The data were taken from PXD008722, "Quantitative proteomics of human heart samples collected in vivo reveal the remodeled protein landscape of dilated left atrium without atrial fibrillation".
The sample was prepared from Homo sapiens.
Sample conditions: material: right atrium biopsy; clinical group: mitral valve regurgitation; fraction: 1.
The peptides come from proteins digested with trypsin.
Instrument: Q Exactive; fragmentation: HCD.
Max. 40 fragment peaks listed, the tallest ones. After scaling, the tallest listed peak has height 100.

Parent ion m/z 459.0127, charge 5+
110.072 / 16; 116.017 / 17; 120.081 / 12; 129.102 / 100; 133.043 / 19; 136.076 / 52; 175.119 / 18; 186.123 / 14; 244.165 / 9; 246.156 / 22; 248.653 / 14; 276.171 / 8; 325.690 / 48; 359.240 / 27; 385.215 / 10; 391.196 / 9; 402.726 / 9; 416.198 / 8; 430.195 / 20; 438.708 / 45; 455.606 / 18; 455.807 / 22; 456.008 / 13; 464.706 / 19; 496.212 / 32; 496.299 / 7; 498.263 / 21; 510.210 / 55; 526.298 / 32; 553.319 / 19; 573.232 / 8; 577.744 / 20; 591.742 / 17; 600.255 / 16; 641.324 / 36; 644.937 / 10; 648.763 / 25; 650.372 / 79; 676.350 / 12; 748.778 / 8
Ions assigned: 110.072 [imm. H] | 133.043 [imm. C(cam)] | 136.076 [imm. Y] | 175.119 [y1] | 186.123 [int GK] | 246.156 [y2] | 248.653 [y4++] | 325.690 [y6++] | 359.240 [y3] | 430.195 [b6++] | 455.606 [prec-NH3^5] | 455.807 [prec-NH3^5 13C] | 456.008 [prec-NH3^5 13C2] | 496.299 [y4] | 498.263 [y9++] | 510.210 [b7++] | 553.319 [y5] | 591.742 [b8++] | 644.937 [b15+++] | 648.763 [b9++] | 650.372 [y6] | 748.778 [b11-NH3++]
Proposed sequence: REREQC(cam)C(cam)YNC(cam)GKPGHLAR (prob. 99%)
Calculated mass: 2290.0266 Da
Precursor error: +0.2 ppm
Matched intensity: 58%
Backbone bonds with an ion: 10 of 17
Protein's organism: Homo sapiens
Order taken from the database: R1-C6, C10-K12